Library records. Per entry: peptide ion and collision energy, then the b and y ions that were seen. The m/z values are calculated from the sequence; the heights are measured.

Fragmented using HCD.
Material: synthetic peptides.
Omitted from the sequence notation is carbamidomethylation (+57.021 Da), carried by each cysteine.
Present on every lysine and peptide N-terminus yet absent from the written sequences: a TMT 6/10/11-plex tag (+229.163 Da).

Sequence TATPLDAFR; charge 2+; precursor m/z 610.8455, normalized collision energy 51
175.1190 100 y1
322.1874 11 y2
331.2179 52 b1
393.2245 63 y3
402.2550 58 b2
503.3027 71 b3
508.2514 5 y4
621.3355 1 y5
713.4395 3 b5
718.3882 6 y6
828.4664 11 b6

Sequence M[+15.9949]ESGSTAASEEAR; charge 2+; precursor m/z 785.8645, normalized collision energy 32
175.1190 46 y1
246.1561 100 y2
375.1987 24 y3
377.2056 11 b1
506.2482 15 b2
591.2733 10 y5
662.3104 7 y6
733.3475 18 y7
834.3952 12 y8
909.4185 10 b7
921.4272 8 y9
978.4487 20 y10
980.4556 12 b8
1065.4807 45 y11
1194.5233 38 y12
1196.5303 15 b10
1325.5729 24 b11
1396.6100 12 b12

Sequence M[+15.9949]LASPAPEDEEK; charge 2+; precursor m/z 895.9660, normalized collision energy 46
376.2757 100 y1
377.2056 65 b1
488.2452 2 y6 2+
490.2897 21 b2
505.3183 51 y2
561.3268 14 b3
634.3609 66 y3
648.3588 6 b4
749.3879 34 y4
878.4305 11 y5
975.4832 60 y6
1046.5204 9 y7
1143.5731 20 y8
1230.6051 4 y9
1301.6422 2 y10

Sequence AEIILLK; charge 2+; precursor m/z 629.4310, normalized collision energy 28
301.2073 57 b1
376.2757 100 y1
430.2499 90 b2
489.3598 68 y2
543.3340 74 b3
602.4438 90 y3
656.4180 76 b4
715.5280 92 y4
769.5021 69 b5
828.6120 66 y5
882.5862 44 b6
957.6546 38 y6

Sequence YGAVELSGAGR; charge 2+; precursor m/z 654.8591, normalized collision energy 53
175.1190 71 y1
232.1404 15 y2
303.1775 10 y3
360.1990 19 y4
393.2336 30 b1
447.2310 13 y5
450.2550 58 b2
521.2921 100 b3
560.3151 13 y6
620.3605 37 b4
689.3577 2 y7
749.4031 28 b5
788.4261 2 y8
862.4872 2 b6
916.4847 2 y10

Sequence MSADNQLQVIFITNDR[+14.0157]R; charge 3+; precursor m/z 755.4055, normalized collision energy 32
173.1215 100 y2 2+
175.1190 17 y1
230.6350 3 y3 2+
338.1803 3 y5 2+
345.2357 31 y2
361.2107 9 b1
394.7223 2 y6 2+
448.2427 4 b2
460.2627 2 y3
468.2565 6 y7 2+
519.2798 10 b3
524.7985 6 y8 2+
574.3328 4 y9 2+
634.3068 30 b4
638.3621 5 y10 2+
675.3533 6 y5
694.9041 3 y11 2+
748.3497 13 b5
758.9333 3 y12 2+
788.4373 6 y6
815.9548 32 y13 2+
873.4683 2 y14 2+
876.4083 37 b6
908.9869 3 y15 2+
935.5057 7 y7
952.5029 17 y16 2+
989.4924 19 b7
1045.5487 14 b16 2+
1048.5898 4 y8
1117.5509 14 b8
1147.6582 3 y9
1216.6194 10 b9
1329.7034 6 b10
1476.7719 2 b11
1919.9734 6 b15

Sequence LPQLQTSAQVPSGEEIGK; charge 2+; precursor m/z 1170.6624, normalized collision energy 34
343.2543 58 b1
376.2757 10 y1
433.2972 26 y2
440.3070 2 b2
546.3813 13 y3
568.3656 10 b3
675.4238 9 y4
681.4497 13 b4
804.4664 3 y5
809.5082 13 b5
861.4879 6 y6
910.5559 9 b6
948.5200 3 y7
997.5880 7 b7
999.5389 15 y17 2+
1045.5728 100 y8
1068.6251 8 b8
1144.6411 18 y9
1196.6836 20 b9
1272.6997 6 y10
1295.7521 30 b10
1343.7368 6 y11
1430.7688 8 y12
1479.8369 1 b12
1531.8165 8 y13
1659.8751 3 y14
1998.0706 3 y17

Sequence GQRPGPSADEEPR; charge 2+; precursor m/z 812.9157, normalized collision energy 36
175.1190 14 y1
272.1717 100 y2
287.1917 1 b1
401.2143 9 y3
415.2502 3 b2
530.2569 41 y4
548.2908 13 b9 2+
571.3514 14 b3
612.8121 4 b10 2+
645.2839 1 y5
677.3334 9 b11 2+
725.8598 5 b12 2+
900.4058 2 y8
980.5475 1 b8
1054.4800 22 y10
1095.5745 45 b9
1224.6171 13 b10
1353.6597 41 b11
1450.7124 5 b12

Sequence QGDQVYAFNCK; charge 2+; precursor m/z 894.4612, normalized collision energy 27
358.2288 35 b1
376.2757 17 y1
415.2502 8 b2
530.2772 100 b3
536.3064 17 y2
650.3493 22 y3
658.3358 22 b4
757.4042 31 b5
797.4177 23 y4
868.4548 30 y5
920.4675 22 b6
991.5046 16 b7
1031.5182 30 y6
1130.5865 7 y7
1138.5730 9 b8
1252.6160 4 b9
1258.6451 32 y8
1373.6721 2 y9
1412.6466 2 b10
1430.6936 15 y10

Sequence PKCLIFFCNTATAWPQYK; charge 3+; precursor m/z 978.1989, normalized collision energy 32
376.2757 27 y1
382.7289 16 y4 2+
475.7685 5 y5 2+
479.3014 8 b4 2+
535.8434 16 b5 2+
539.3391 19 y2
609.3777 19 b6 2+
667.3976 8 y3
682.9119 14 b7 2+
762.9272 11 b8 2+
764.4504 100 y4
819.9487 24 b9 2+
870.4725 27 b10 2+
905.9911 19 b11 2+
950.5297 38 y5
956.5149 27 b12 2+
992.0334 14 b13 2+
1021.5668 16 y6
1070.6797 14 b5
1085.0731 5 b14 2+
1122.6145 14 y7
1193.6516 8 y8
1217.7480 11 b6
1294.6993 3 y9
1364.8165 8 b7
1408.7422 3 y10